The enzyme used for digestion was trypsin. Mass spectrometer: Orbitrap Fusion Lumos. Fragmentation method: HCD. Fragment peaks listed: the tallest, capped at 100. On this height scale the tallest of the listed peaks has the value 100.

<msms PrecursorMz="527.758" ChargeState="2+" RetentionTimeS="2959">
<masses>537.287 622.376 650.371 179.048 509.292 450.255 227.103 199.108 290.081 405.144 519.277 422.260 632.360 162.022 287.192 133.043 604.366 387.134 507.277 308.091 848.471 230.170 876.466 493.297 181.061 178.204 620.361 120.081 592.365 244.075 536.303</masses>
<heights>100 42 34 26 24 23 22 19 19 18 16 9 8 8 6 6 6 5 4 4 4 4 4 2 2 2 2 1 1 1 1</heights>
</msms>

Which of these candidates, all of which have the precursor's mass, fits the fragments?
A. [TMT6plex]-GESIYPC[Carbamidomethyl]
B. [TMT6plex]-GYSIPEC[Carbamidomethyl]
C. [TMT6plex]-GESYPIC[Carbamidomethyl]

B: [TMT6plex]-GYSIPEC[Carbamidomethyl]. b and y ions matched in the spectrum: 3 for A, 8 for B and 3 for C.

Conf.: 99%
Identified fragments: 133.043 [Imm-C(cam)], 179.048 [y1], 199.108 [int. PE-CO], 227.103 [int. PE], 230.170 [tag ion], 287.192 [b1], 290.081 [y2-H2O], 308.091 [y2], 387.134 [y3-H2O], 405.144 [y3], 422.260 [a2], 450.255 [b2], 509.292 [a3], 519.277 [b3-H2O], 537.287 [b3], 622.376 [a4], 632.360 [b4-H2O], 650.371 [b4], 848.471 [a6], 876.466 [b6]